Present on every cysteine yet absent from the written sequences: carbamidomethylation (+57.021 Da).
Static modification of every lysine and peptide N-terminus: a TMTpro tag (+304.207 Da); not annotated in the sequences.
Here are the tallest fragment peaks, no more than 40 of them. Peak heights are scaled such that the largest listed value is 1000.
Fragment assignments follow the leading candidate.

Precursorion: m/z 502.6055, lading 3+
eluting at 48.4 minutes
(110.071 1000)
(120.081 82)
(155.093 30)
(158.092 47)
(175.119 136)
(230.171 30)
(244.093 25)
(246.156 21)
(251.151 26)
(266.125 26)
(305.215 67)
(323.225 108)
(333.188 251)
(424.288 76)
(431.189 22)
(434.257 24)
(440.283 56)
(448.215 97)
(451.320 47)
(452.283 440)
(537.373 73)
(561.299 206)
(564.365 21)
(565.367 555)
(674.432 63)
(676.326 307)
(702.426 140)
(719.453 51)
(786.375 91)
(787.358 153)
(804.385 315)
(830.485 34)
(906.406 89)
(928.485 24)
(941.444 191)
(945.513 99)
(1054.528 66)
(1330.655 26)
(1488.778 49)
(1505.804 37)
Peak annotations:
- 110.071: imm. H
- 120.081: imm. F
- 158.092: y1-NH3
- 175.119: y1
- 244.093: internal QD
- 246.156: y2
- 251.151: internal LH
- 266.125: internal HQ
- 305.215: whole tag
- 333.188: y3
- 424.288: a1
- 431.189: y4-NH3
- 448.215: y4
- 452.283: b1
- 537.373: a2
- 561.299: y5
- 565.367: b2
- 674.432: a3
- 676.326: y6
- 702.426: b3
- 786.375: y7-H2O
- 787.358: y7-NH3
- 804.385: y7
- 830.485: b4
- 928.485: b5-NH3
- 941.444: y8
- 945.513: b5
- 1054.528: y9
- 1505.804: parent
Potential peptides:
1. FLHQDIDSAR: 99%
Chemical formula: C60[13C]7H105N17[15N]2O20
Theoretical neutral mass: 1504.7959 Da
Precursor mass error: -0.8 ppm
Backbone bonds with an ion: 9 of 9
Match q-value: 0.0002
Species: Rattus norvegicus
Precursor neutral mass: 1504.795 Da
Order taken from the database: none

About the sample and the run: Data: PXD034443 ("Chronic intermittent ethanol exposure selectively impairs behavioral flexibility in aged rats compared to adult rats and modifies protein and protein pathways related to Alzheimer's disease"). Source organism: Rattus norvegicus. The sample: material: hippocampus; time: young adult (8 weeks old at start); tmt mix: ethanol gavage and water gavage rats; fraction: 2. Proteins were digested with trypsin. Spectrometer: Q Exactive HF.